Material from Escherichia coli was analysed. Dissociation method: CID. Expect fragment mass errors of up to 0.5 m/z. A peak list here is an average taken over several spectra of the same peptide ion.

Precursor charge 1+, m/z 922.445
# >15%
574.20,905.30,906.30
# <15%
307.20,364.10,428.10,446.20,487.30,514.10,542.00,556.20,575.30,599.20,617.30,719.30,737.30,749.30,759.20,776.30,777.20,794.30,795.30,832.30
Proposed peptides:
* QGYPIGC[+57.0215]K, probability 99%
Chemical formula: C40H63N11O12S | Explained intensity: 77% | From protein: Large ribosomal subunit protein uL5 (rplE, P62399) | Residues: 81-88 | Residues the ladder does not order: P4-I5, G6-K8
Ions assigned:
- 364.10: y3 +GC[+57.0215]K
- 574.20: y5 +PI
- 737.30: y6 +Y
- 794.30: y7 +G
- 905.30: parent-NH3
- 575.30: y5 isotope
- 795.30: y7 isotope